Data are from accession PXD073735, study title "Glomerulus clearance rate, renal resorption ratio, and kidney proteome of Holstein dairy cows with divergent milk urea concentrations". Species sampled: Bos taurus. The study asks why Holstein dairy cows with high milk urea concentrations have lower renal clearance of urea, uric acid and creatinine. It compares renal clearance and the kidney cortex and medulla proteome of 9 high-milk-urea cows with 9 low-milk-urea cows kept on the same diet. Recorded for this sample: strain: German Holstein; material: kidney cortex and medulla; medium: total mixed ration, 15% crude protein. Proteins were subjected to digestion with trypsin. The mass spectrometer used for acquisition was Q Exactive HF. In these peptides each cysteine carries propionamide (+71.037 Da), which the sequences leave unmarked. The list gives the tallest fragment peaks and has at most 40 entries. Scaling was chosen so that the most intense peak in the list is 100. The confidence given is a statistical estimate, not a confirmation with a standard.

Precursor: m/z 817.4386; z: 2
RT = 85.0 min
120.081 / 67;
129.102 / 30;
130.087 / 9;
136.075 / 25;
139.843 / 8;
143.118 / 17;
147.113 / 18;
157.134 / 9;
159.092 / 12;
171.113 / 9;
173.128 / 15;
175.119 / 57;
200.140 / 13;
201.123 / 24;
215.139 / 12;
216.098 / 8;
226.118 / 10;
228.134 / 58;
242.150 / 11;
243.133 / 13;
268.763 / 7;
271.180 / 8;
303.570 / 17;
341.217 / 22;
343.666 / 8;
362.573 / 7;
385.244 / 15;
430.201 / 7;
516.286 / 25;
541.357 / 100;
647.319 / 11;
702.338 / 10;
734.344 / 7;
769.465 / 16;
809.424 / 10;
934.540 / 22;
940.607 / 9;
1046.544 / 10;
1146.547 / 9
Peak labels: y1 175.12, y4 541.36, y6 769.47, y8^2+ 516.29, b2 228.13, b3 341.22, a2 200.14, immonium F 120.08
Possible identities:
1) LNIFDFDIDPLRR: 99%
PTMs: none; Error: +0.2 ppm; Intensity explained: 48%; Bonds covered: 6 of 12; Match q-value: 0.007; Taxon: Bos taurus; Stretches of unproven order: L1-N2, F4-D5, F6-D7, I8-D9, P10-R12